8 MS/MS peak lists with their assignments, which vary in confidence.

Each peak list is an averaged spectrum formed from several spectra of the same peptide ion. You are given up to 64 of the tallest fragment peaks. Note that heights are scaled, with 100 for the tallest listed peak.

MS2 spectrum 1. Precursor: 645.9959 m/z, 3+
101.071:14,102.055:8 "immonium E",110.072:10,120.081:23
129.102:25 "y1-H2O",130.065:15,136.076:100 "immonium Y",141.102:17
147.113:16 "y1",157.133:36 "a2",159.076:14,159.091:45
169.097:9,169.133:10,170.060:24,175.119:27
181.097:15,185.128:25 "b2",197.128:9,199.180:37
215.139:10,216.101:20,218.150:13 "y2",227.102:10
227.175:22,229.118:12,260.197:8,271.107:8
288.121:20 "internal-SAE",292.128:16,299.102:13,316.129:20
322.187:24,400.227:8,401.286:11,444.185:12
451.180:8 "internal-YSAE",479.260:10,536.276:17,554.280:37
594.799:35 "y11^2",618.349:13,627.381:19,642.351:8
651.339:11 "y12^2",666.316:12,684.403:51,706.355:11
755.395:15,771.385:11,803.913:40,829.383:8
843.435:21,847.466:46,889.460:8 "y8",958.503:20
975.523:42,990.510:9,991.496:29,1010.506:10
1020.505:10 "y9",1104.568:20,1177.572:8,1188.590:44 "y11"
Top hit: LAYSAELPAMDDLKAEAK, probability 0.90
Elemental formula: C85H138N20O29S | Share of listed intensity explained: 28%

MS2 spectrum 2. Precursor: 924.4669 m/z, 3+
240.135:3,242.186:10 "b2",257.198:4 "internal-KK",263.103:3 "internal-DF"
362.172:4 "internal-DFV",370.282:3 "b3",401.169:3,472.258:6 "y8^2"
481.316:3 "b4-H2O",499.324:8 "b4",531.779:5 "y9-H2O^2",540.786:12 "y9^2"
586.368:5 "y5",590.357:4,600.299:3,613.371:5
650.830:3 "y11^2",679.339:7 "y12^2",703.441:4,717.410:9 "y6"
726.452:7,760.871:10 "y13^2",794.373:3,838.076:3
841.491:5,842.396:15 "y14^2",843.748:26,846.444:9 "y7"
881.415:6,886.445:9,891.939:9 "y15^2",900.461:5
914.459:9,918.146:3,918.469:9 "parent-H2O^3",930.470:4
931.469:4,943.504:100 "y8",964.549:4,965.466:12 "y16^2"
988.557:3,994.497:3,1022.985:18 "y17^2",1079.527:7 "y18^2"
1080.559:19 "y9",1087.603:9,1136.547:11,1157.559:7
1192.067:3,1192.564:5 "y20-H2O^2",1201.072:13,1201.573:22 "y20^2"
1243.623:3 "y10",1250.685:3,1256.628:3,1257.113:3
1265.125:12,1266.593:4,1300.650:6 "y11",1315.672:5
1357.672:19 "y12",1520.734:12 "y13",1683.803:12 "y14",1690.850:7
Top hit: LKKEN[Deamidated]IDFVYYGGYHPEMGQILR, probability 0.99
Elemental formula: C128H191N31O36S | Share of listed intensity explained: 65%

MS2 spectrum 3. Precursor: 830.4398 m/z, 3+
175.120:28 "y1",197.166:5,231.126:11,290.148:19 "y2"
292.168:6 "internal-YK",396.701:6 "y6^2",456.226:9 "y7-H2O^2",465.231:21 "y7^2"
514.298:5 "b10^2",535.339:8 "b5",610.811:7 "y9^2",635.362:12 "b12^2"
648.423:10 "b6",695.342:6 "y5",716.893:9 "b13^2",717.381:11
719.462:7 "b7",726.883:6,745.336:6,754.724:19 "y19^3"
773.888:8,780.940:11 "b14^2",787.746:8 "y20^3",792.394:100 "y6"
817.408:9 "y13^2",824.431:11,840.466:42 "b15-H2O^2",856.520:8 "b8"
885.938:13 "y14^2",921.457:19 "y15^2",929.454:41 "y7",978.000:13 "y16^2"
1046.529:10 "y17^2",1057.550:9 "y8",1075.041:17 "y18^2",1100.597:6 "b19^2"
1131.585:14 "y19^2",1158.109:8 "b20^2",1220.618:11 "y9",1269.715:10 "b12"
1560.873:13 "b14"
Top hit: KVIGHLAHGNLEYKHPYLEDR, probability 0.99
Elemental formula: C113H173N33O31 | Share of listed intensity explained: 90%

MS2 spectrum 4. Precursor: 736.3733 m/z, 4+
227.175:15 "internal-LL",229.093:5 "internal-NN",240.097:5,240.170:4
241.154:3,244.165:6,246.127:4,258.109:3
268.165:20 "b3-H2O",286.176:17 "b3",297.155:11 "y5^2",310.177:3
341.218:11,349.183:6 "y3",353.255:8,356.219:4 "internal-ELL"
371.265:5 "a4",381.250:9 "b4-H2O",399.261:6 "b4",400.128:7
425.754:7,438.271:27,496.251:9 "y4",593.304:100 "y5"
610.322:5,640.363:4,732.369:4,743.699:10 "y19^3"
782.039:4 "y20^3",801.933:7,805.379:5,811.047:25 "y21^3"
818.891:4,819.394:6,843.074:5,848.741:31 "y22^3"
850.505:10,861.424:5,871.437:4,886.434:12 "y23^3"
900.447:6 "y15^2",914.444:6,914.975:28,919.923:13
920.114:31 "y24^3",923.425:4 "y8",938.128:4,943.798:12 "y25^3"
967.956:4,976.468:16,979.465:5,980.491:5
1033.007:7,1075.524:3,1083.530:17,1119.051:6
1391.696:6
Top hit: LATLLSDASRDNNHRELLTNDPFSSR, probability 0.90
Elemental formula: C123H200N40O44 | Share of listed intensity explained: 56%

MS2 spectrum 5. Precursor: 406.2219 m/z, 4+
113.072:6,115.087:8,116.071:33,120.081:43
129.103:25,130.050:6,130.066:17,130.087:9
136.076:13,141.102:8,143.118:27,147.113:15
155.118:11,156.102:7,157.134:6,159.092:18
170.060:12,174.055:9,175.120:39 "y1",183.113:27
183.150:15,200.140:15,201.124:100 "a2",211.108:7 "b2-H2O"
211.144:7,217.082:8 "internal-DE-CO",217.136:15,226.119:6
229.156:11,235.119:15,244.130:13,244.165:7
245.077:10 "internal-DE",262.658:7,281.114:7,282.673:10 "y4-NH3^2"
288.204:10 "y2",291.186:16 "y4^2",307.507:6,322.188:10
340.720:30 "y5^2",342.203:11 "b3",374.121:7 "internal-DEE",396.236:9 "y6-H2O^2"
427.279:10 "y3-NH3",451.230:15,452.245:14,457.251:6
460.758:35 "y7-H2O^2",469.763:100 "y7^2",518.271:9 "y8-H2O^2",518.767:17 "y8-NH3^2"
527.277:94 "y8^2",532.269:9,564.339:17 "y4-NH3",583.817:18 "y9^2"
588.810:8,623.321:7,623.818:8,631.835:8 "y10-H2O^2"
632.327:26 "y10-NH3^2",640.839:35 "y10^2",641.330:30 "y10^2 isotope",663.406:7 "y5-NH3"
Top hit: LDINIDEEVHRLR, probability 0.99
Elemental formula: C69H116N22O23 | Share of listed intensity explained: 57%

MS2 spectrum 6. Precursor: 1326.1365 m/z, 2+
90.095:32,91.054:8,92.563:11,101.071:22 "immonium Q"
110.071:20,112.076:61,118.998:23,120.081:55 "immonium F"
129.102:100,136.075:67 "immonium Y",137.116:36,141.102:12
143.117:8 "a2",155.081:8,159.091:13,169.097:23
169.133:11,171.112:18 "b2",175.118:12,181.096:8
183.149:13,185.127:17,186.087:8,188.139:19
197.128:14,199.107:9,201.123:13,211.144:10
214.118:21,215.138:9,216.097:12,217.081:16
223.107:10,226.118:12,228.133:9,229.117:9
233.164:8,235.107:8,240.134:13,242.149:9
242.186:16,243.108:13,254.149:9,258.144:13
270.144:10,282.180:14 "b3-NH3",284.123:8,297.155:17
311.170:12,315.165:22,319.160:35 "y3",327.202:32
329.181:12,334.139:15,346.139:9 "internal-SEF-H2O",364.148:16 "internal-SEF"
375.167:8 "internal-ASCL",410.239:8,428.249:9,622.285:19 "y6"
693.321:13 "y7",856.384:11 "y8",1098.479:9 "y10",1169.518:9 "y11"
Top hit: LGKTSYSEFLN[Deamidated]QLANQYASCLKGD, probability 0.90
Elemental formula: C116H179N29O40S | Share of listed intensity explained: 28%

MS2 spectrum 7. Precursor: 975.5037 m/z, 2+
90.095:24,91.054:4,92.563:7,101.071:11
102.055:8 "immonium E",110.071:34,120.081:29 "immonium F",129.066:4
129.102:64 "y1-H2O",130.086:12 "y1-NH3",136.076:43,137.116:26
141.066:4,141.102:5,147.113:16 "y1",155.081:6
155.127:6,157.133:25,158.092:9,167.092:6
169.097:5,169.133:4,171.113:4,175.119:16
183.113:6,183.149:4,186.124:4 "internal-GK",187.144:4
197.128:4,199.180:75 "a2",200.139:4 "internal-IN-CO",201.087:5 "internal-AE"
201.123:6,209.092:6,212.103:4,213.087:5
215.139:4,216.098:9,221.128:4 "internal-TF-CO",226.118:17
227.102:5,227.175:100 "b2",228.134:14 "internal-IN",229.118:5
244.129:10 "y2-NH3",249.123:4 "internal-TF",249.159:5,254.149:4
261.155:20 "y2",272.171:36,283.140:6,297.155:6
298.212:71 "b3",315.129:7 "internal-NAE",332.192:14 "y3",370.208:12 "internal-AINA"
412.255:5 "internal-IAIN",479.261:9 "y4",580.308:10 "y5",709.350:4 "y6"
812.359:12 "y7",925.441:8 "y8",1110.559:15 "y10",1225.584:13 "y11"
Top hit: LIAINAEN[Deamidated]GKLCETFANK, probability 0.99
Elemental formula: C85H140N22O28S | Share of listed intensity explained: 59%

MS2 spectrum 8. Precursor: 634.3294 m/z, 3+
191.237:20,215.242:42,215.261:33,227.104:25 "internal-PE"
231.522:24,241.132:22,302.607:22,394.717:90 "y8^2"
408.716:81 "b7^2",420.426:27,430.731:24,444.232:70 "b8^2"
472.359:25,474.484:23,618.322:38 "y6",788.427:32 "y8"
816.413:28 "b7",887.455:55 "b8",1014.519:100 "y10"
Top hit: LHRANSHAPEAVVEGASR, probability 0.60

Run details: The sample was obtained from Escherichia coli. The method of fragmentation was HCD.